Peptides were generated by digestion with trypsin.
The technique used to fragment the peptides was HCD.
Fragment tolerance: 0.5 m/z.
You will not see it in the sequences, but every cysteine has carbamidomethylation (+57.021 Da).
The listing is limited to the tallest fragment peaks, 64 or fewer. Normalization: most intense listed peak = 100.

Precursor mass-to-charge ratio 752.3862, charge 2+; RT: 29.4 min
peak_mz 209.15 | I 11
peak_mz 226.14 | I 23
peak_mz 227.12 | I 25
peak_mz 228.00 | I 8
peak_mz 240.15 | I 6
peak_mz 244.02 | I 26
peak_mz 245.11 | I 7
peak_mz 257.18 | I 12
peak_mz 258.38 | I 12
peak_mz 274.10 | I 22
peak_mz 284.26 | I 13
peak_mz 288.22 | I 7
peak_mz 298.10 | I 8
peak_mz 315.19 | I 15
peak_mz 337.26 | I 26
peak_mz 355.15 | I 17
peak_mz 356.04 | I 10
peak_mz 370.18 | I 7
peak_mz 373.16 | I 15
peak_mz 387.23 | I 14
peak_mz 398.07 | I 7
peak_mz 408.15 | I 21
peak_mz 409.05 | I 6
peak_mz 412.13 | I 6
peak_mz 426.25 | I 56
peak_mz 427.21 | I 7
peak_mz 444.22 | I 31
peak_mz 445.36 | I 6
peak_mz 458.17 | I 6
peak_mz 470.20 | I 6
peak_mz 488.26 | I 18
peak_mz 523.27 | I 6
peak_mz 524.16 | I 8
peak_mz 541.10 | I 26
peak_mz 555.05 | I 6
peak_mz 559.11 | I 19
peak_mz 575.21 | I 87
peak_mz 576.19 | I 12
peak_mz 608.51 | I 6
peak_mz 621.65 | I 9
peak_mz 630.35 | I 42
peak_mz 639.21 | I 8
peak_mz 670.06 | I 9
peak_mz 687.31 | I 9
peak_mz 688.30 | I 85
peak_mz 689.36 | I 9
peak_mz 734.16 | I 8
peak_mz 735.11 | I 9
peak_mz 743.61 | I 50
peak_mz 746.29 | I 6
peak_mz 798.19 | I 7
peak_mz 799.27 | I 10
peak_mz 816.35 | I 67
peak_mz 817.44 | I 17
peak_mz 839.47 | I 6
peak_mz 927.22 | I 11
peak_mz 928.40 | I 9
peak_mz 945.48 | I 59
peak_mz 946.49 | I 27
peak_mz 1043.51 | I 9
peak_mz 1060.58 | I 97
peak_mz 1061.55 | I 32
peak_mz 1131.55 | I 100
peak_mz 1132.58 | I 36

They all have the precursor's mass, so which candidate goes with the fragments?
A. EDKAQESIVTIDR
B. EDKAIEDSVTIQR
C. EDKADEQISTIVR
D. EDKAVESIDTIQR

Candidate C, EDKADEQISTIVR. Ion matches (b and y): 7 for A, 7 for B, 15 for C and 7 for D.

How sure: 99%
Assigned peaks:
y2	274.10
y3	387.23
y4	488.26
y5	575.21
y7	816.35
y8	945.48
y9	1060.58
y10	1131.55
y11++	630.35
b3	373.16
b4	444.22
b5	559.11
y2-NH3	257.18
y3-NH3	370.18
y4-H2O	470.20
y9-NH3	1043.51
b2-H2O	227.12
b3-H2O	355.15
b4-H2O	426.25
b5-H2O	541.10
b6-H2O	670.06
b7-H2O	798.19
y6 or b6	688.30
prec-H2O++	743.61
b4 isotope	445.36
y5 isotope	576.19
y7 isotope	817.44
y8 isotope	946.49
y9 isotope	1061.55
y10 isotope	1132.58